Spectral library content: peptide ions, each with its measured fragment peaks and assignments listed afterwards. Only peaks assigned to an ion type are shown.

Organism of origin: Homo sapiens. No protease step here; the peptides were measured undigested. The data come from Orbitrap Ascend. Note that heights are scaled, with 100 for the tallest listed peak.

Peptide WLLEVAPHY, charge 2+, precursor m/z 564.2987
110.071	10 imm H
136.076	12 imm Y
159.092	40 imm W
182.081	8 y1
272.176	81 a2
300.171	46 b2
319.141	27 y2
398.182	9 y3-18
405.225	12 VAPH internal
413.251	7 b3
416.194	87 y3
487.232	15 y4
586.300	18 y5
697.330	13 y6-18
715.345	27 y6
828.427	100 y7
ID confidence: secure, 99%

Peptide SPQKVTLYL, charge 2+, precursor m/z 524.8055
132.102	19 y1
136.076	97 imm Y
157.097	14 a2
185.092	6 b2
187.144	14 TL-28 internal
215.140	5 TL internal
226.119	6 PQ internal
277.154	5 y2-18
295.143	3 b3-18
295.165	65 y2
313.150	3 b3
368.722	4 b7-18^2
377.727	4 b7^2
441.247	9 b4
442.302	3 KVTL internal
522.303	6 b5-18
540.315	16 b5
623.350	11 b6-18
641.362	21 b6
667.414	6 PQKVTL internal
726.451	15 a7
736.438	44 b7-18
754.446	100 b7
847.491	5 y7-17
864.521	11 y7
889.515	42 a8
899.497	8 b8-18
917.511	65 b8
961.572	35 y8
ID confidence: secure, 99%

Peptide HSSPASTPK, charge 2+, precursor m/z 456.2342
110.071	32 imm H
129.102	47 y1-18
130.086	9 y1-17
147.113	10 y1
207.088	3 b2-18
225.098	16 b2
226.155	10 y2-18
244.166	34 y2
256.129	5 SPA internal
294.120	3 b3-18
312.131	4 b3
480.221	3 b5
600.336	10 y6
650.288	14 b7-18
668.298	7 b7
687.367	19 y7
774.400	31 y8
911.457	100 precursor
ID confidence: secure, 99%

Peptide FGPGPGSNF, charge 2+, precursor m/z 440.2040
120.081	100 imm F
127.087	4 GP-28 internal
155.082	6 GP internal
166.086	19 y1
177.102	4 a2
202.082	4 SN internal
205.097	5 b2
212.103	5 GPG internal
242.113	2 PGS internal
263.103	7 y2-17
280.130	5 y2
309.156	9 GPGP internal
331.177	10 a4
349.151	3 y3-18
350.133	2 y3-17
356.157	5 PGSN internal
359.172	15 b4
396.188	4 PGPGS internal
428.229	2 a5
456.224	5 b5
485.252	3 a6
495.236	16 b6-18
503.225	2 y5-18
504.210	5 y5-17
510.231	3 PGPGSN internal
513.246	11 b6
521.236	11 y5
582.268	10 b7-18
600.282	3 b7
675.310	5 y7
696.310	7 b8-18
697.295	21 b8-17
714.320	5 b8
715.305	19 y8-17
ID confidence: secure, 99%

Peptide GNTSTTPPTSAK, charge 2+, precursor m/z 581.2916
129.102	59 y1-18
130.087	10 y1-17
147.113	11 y1
255.109	6 b3-18
342.141	5 b4-18
503.282	9 y5
544.238	4 b6-18
545.222	12 b6-17
600.336	100 y6
701.384	42 y7
802.435	59 y8
889.465	47 y9
972.504	7 y10-18
990.514	15 y10
ID confidence: secure, 99%

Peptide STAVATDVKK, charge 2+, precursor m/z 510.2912
129.102	8 y1-18
130.086	4 y1-17
143.118	7 AV-28 internal
145.097	2 TA-28 internal
147.113	4 y1
161.092	11 a2
171.077	20 b2-18
171.113	2 AV internal
173.092	1 TA internal
189.087	9 b2
228.171	2 VK internal
242.114	42 b3-18
257.197	1 y2-18
260.124	5 b3
270.109	1 ATD-18 internal
275.208	7 y2
288.119	3 ATD internal
331.198	6 y6^2
341.182	2 b4-18
359.193	9 b4
374.277	7 y3
387.188	4 VATD internal
412.220	2 b5-18
430.231	2 b5
489.304	4 y4
590.352	19 y5
643.378	4 y6-18
646.306	1 b7
661.389	76 y6
742.446	2 y7-18
745.380	2 b8
760.457	55 y7
813.483	3 y8-18
831.495	100 y8
932.540	11 y9
ID confidence: secure, 99%